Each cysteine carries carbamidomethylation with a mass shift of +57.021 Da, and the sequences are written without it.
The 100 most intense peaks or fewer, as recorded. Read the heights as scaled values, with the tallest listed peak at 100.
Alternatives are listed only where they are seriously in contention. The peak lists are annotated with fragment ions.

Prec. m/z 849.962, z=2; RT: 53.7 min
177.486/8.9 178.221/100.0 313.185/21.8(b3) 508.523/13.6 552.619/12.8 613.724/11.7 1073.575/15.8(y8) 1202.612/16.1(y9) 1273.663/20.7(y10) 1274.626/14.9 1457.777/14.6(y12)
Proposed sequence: IQALAEETAQNLK(gg)R - fairly high
From protein: Exocyst complex component 8 (EXOC8, Q8IYI6)
Position in protein: 48-61
Organism: Homo sapiens

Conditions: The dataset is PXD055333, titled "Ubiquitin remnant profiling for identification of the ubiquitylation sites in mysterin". Source species: Homo sapiens. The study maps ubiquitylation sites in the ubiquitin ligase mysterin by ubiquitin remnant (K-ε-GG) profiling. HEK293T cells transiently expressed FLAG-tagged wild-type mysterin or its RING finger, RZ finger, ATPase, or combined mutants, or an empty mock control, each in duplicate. Sample details: strain: HEK293T; material: cells; genotype: mysterin wild type overexpression; extract: K-ε-GG ubiquitin remnant peptide enrichment. The peptides result from digestion with trypsin. Data were collected with HCD fragmentation on Orbitrap Fusion Lumos.